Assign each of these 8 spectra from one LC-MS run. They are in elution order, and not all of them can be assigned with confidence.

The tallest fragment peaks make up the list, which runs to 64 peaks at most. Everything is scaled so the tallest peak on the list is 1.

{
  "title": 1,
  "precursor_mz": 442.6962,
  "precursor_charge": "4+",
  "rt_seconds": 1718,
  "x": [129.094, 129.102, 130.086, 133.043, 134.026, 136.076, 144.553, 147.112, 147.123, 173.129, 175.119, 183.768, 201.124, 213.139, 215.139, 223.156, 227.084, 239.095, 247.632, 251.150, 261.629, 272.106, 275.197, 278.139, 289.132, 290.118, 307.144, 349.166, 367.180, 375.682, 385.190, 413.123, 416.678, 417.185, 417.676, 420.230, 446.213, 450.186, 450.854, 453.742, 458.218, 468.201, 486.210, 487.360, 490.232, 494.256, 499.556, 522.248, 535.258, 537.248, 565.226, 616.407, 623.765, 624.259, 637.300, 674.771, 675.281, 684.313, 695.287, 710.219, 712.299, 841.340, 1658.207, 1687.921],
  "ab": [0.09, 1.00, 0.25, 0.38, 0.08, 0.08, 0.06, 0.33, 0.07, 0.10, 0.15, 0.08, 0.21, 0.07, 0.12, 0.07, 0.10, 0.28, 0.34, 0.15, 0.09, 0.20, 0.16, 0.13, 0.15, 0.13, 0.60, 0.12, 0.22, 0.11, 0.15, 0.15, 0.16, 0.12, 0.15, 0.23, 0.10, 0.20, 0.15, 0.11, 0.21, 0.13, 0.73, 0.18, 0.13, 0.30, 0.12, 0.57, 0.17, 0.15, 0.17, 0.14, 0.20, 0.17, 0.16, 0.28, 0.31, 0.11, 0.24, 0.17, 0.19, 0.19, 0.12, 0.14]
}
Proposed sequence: C(pyrocam)KLHVEGEHC(cam)DIC(cam)K
Conf.: 75%
Also possible: -
Peak identities: {"147.112": "y1", "307.144": "y2", "420.230": "y3", "535.258": "y4", "695.287": "y5", "416.678": "y6 2+", "623.765": "y10 2+", "499.556": "y12 3+", "272.106": "b2", "385.190": "b3", "522.248": "b4", "261.629": "b4 2+", "375.682": "b6 2+", "537.248": "b9 2+", "674.771": "b11 2+", "450.186": "b11 3+", "129.102": "y1-H2O", "130.086": "y1-NH3", "289.132": "y2-H2O", "290.118": "y2-NH3", "565.226": "y9-H2O 2+", "367.180": "b3-H2O", "494.256": "a4", "413.123": "internal HC(cam)D", "133.043": "imm C(cam)"}

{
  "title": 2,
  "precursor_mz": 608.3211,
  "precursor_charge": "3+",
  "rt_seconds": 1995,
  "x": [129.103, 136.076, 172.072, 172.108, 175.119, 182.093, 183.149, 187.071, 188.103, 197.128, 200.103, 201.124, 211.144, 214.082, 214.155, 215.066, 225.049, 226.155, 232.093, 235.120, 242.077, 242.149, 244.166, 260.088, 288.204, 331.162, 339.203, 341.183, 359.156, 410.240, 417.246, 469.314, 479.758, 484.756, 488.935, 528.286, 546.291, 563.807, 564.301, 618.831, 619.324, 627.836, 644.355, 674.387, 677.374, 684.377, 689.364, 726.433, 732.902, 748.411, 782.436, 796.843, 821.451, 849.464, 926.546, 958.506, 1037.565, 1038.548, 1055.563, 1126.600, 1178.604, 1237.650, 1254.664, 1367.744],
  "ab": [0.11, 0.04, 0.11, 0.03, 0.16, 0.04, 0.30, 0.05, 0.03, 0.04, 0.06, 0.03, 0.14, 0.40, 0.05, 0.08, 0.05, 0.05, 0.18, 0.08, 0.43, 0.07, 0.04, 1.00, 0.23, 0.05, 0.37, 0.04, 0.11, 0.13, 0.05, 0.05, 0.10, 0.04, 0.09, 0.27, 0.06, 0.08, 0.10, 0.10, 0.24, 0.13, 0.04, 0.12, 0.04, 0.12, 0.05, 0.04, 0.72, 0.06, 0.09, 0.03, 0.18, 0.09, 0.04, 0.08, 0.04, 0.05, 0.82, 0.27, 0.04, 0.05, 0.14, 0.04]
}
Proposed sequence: (cam)-SDVPIQAPHFKEELR
Conf.: 75%
Also possible: -
Peak identities: {"175.119": "y1", "288.204": "y2", "417.246": "y3", "546.291": "y4", "674.387": "y5", "821.451": "y6", "958.506": "y7", "479.758": "y7 2+", "1055.563": "y8", "528.286": "y8 2+", "1126.600": "y9", "563.807": "y9 2+", "1254.664": "y10", "627.836": "y10 2+", "1367.744": "y11", "684.377": "y11 2+", "732.902": "y12 2+", "488.935": "y12 3+", "782.436": "y13 2+", "260.088": "b2", "359.156": "b3", "618.831": "y10-H2O 2+", "619.324": "y10-NH3 2+", "242.077": "b2-H2O", "232.093": "a2", "331.162": "a3", "172.108": "internal QA-CO", "183.149": "internal PI-CO", "197.128": "internal VP", "200.103": "internal QA", "211.144": "internal PI", "214.155": "internal IQ-CO", "235.120": "internal PH", "242.149": "internal IQ", "339.203": "internal PIQ", "410.240": "internal PIQA", "644.355": "internal PIQAPH"}

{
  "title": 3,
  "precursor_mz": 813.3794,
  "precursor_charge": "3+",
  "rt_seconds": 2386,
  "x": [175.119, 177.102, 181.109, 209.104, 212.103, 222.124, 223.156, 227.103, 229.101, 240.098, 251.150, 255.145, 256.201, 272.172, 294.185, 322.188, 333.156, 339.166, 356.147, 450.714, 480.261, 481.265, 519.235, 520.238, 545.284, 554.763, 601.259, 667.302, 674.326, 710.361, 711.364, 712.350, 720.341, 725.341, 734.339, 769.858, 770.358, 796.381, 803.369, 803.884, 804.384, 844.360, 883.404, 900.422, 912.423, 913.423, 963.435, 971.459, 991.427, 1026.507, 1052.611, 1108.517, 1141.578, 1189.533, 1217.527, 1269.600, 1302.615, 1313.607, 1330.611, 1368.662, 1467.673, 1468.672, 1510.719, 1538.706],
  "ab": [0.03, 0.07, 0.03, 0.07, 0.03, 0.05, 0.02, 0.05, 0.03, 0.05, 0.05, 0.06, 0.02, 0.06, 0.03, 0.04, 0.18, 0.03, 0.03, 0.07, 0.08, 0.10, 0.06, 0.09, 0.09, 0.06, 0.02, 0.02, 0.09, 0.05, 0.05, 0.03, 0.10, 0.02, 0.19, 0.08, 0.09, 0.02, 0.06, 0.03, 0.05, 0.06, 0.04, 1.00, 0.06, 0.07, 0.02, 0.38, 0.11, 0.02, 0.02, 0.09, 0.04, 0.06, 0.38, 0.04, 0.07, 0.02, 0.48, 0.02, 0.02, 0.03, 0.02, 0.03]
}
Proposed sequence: C(pyrocam)LSSEQRFPELHAPEESWPR
Conf.: 65%
Also possible: -
Peak identities: {"175.119": "y1", "272.172": "y2", "545.284": "y4", "674.326": "y5", "803.369": "y6", "900.422": "y7", "450.714": "y7 2+", "971.459": "y8", "1108.517": "y9", "554.763": "y9 2+", "844.360": "b7", "991.427": "b8", "1217.527": "b10", "1330.611": "b11", "1467.673": "b12", "734.339": "b12 2+", "1538.706": "b13", "769.858": "b13 2+", "255.145": "y2-NH3", "229.101": "a2", "963.435": "a8", "1189.533": "a10", "1302.615": "a11", "1510.719": "a13", "181.109": "internal HA-CO", "209.104": "internal HA", "223.156": "internal LH-CO", "227.103": "internal PE", "251.150": "internal LH", "322.188": "internal LHA", "356.147": "internal PEE", "770.358": "b13 2+ iso1", "1468.672": "b12 iso1"}

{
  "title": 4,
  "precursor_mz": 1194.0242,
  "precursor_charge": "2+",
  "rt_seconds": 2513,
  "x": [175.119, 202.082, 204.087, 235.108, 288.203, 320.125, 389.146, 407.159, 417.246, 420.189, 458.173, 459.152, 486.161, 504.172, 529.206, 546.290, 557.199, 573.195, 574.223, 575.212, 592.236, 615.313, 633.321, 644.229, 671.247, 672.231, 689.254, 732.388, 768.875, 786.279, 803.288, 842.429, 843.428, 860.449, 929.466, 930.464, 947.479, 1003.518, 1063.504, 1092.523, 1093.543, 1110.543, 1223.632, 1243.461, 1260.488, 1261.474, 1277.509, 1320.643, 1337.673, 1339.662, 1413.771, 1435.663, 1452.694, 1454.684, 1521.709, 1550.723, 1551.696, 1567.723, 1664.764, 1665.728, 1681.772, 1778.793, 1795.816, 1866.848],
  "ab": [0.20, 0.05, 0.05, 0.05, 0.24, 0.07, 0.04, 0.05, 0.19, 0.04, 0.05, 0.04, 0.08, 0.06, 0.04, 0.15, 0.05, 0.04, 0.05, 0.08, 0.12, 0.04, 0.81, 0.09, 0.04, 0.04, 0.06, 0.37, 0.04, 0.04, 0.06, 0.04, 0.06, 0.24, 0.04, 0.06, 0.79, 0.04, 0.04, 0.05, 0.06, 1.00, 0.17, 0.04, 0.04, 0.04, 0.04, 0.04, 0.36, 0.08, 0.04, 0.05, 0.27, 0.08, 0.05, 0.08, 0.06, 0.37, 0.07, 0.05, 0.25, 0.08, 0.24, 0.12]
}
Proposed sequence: GDFSNANNN(deam)DNIYSQVSEELR
Conf.: 98%
Also possible: -
Peak identities: {"175.119": "y1", "288.203": "y2", "417.246": "y3", "546.290": "y4", "633.321": "y5", "732.388": "y6", "860.449": "y7", "947.479": "y8", "1110.543": "y9", "1223.632": "y10", "1337.673": "y11", "1452.694": "y12", "1567.723": "y13", "1681.772": "y14", "1795.816": "y15", "1866.848": "y16", "320.125": "b3", "407.159": "b4", "592.236": "b6", "1277.509": "b12", "615.313": "y5-H2O", "843.428": "y7-NH3", "929.466": "y8-H2O", "930.464": "y8-NH3", "1320.643": "y11-NH3", "1435.663": "y12-NH3", "1778.793": "y15-NH3", "389.146": "b4-H2O", "504.172": "b5-NH3", "574.223": "b6-H2O", "575.212": "b6-NH3", "689.254": "b7-NH3", "803.288": "b8-NH3", "1260.488": "b12-NH3", "202.082": "internal SN", "235.108": "internal FS", "420.189": "internal FSNA"}

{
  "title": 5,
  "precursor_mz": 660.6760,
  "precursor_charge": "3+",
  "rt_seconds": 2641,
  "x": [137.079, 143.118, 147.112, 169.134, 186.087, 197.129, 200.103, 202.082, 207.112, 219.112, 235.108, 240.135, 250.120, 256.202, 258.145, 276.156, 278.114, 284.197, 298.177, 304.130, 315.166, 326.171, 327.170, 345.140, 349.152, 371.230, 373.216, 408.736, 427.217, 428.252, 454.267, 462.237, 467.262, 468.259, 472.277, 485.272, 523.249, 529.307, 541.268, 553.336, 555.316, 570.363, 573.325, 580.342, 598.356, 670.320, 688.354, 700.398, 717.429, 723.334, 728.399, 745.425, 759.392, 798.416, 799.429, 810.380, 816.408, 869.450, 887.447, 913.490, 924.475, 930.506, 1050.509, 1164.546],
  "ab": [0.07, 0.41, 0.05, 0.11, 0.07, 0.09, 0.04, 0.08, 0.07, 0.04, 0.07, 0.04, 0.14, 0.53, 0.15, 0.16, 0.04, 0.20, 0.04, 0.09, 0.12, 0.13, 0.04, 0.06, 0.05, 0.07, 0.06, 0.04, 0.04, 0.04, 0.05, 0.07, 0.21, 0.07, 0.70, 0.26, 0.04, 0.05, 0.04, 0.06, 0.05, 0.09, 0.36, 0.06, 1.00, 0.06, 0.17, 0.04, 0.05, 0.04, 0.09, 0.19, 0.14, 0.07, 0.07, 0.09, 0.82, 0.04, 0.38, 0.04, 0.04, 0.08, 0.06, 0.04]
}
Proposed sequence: (cam)-LLSNLFANYAGADTPVEK
Conf.: 70%
Also possible: -
Peak identities: {"147.112": "y1", "276.156": "y2", "472.277": "y4", "573.325": "y5", "688.354": "y6", "759.392": "y7", "816.408": "y8", "887.447": "y9", "1050.509": "y10", "1164.546": "y11", "284.197": "b2", "371.230": "b3", "485.272": "b4", "598.356": "b5", "745.425": "b6", "930.506": "b8", "258.145": "y2-H2O", "454.267": "y4-H2O", "555.316": "y5-H2O", "467.262": "b4-H2O", "580.342": "b5-H2O", "728.399": "b6-NH3", "799.429": "b7-NH3", "143.118": "a1", "256.202": "a2", "570.363": "a5", "717.429": "a6", "169.134": "internal PV-CO", "186.087": "internal AN", "197.129": "internal PV", "200.103": "internal AGA", "202.082": "internal SN", "207.112": "internal YA-CO", "219.112": "internal FA", "235.108": "internal YA", "250.120": "internal NY-CO", "278.114": "internal NY", "298.177": "internal TPV", "315.166": "internal LSN", "326.171": "internal PVE", "345.140": "internal GADT", "349.152": "internal ANY", "427.217": "internal TPVE", "428.252": "internal LSNL", "462.237": "internal SNLF"}

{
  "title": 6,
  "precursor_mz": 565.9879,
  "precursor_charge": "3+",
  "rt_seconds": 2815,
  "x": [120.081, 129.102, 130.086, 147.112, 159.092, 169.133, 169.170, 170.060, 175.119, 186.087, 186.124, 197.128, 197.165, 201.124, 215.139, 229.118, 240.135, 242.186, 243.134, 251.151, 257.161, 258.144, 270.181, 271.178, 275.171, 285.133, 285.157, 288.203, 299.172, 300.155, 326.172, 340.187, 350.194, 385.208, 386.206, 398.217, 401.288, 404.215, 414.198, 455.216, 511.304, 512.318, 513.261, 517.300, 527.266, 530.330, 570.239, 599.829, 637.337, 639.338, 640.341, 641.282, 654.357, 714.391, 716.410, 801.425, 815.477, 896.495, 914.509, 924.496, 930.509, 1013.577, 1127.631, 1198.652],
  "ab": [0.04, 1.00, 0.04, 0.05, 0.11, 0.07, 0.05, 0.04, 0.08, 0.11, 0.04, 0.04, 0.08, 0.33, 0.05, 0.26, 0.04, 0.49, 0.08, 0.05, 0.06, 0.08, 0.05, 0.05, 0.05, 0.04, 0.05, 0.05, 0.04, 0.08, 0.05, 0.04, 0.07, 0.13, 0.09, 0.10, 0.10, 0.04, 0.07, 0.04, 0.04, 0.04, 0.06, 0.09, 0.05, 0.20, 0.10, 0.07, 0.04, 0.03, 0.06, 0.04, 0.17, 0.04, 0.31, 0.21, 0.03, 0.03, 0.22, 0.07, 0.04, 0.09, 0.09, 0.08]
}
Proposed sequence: (cam)-VLDIANVLFHLEQK
Conf.: 70%
Also possible: -
Peak identities: {"147.112": "y1", "275.171": "y2", "404.215": "y3", "517.300": "y4", "654.357": "y5", "801.425": "y6", "914.509": "y7", "1013.577": "y8", "1198.652": "y10", "599.829": "y10 2+", "270.181": "b2", "385.208": "b3", "130.086": "y1-NH3", "257.161": "y2-H2O", "258.144": "y2-NH3", "386.206": "y3-H2O", "896.495": "y7-H2O", "129.102": "a1", "242.186": "a2", "186.087": "internal AN", "201.124": "internal LD-CO", "215.139": "internal LE-CO", "229.118": "internal LD", "243.134": "internal LE", "251.151": "internal HL", "285.133": "internal FH", "285.157": "internal ANV", "299.172": "internal IAN", "300.155": "internal DIA", "398.217": "internal LFH", "414.198": "internal DIAN", "511.304": "internal LFHL", "120.081": "imm F"}

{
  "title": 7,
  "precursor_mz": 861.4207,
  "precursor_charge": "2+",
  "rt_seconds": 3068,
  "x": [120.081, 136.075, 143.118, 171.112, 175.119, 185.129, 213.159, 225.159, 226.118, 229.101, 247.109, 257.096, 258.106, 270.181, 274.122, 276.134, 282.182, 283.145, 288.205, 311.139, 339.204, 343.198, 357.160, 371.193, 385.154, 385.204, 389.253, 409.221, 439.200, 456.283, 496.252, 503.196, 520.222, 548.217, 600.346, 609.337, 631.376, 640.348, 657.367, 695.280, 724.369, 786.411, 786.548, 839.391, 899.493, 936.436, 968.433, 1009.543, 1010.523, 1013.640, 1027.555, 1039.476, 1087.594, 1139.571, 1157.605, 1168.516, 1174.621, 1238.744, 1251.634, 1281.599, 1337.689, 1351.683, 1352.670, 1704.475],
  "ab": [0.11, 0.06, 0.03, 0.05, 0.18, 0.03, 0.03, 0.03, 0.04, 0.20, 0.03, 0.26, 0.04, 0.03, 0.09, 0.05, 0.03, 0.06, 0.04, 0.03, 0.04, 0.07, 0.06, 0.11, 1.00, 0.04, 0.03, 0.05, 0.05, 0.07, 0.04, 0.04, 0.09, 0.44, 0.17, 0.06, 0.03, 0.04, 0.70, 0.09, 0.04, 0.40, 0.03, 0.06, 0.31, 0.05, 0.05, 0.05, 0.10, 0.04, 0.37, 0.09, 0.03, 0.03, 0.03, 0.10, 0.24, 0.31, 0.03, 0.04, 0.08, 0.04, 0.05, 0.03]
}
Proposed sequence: C(pyrocam)LQYFQLEGPNTIR
Conf.: 75%
Also possible: -
Peak identities: {"175.119": "y1", "288.205": "y2", "389.253": "y3", "600.346": "y5", "657.367": "y6", "786.411": "y7", "899.493": "y8", "1027.555": "y9", "1174.621": "y10", "1337.689": "y11", "257.096": "b2", "385.154": "b3", "548.217": "b4", "695.280": "b5", "936.436": "b7", "1009.543": "y9-H2O", "1010.523": "y9-NH3", "1157.605": "y10-NH3", "724.369": "y12-H2O 2+", "229.101": "a2", "357.160": "a3", "520.222": "a4", "276.134": "internal FQ", "283.145": "internal YF-CO", "311.139": "internal YF", "371.193": "internal QLE", "439.200": "internal QYF", "120.081": "imm F", "136.075": "imm Y"}

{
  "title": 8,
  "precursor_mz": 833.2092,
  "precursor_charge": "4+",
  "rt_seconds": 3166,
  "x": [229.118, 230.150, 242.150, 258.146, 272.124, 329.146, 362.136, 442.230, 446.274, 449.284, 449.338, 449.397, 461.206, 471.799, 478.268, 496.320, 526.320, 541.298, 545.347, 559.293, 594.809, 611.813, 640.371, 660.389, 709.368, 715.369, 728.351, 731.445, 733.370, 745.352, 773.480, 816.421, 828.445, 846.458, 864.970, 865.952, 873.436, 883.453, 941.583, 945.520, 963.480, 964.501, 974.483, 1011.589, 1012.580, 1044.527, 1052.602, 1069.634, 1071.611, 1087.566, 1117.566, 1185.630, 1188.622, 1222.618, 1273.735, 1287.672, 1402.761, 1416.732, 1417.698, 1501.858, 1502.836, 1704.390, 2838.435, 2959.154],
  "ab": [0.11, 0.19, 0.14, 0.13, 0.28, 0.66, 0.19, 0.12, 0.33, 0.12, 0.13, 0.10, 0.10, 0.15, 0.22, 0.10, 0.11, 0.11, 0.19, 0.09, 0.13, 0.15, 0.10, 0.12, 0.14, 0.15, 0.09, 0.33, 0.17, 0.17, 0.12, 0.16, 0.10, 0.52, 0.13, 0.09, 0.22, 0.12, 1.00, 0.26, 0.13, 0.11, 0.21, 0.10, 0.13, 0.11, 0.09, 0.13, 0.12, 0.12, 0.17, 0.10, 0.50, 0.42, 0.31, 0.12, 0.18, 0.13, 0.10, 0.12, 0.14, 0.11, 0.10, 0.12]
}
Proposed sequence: KLSDTSTLVGDAVELQAVVEGFQPISVVWLK isolated at M+1
Conf.: 98%
Also possible: -
Peak identities: {"446.274": "y3", "545.347": "y4", "731.445": "y6", "941.583": "y8", "1069.634": "y9", "1273.735": "y11", "1402.761": "y12", "1501.858": "y13", "733.370": "b7", "846.458": "b8", "945.520": "b9", "1117.566": "b11", "559.293": "b11 2+", "1188.622": "b12", "594.809": "b12 2+", "1287.672": "b13", "1416.732": "b14", "864.970": "b17 2+", "1052.602": "y9-NH3", "526.320": "y9-H2O 2+", "1012.580": "y18-H2O 2+", "715.369": "b7-H2O", "1185.630": "b23-H2O 2+", "828.445": "precursor-H2O 4+", "229.118": "internal VE", "242.150": "internal LQ", "272.124": "internal VGD", "442.230": "internal ELQA"}

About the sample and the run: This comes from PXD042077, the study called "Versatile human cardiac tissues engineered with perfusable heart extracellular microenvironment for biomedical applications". The sample under study is from Sus scrofa domesticus. Sample details: material: decellularized heart extracellular matrix hydrogel. Enzymatic digestion was performed using trypsin. Fragmentation by HCD; spectra measured on Q Exactive HF.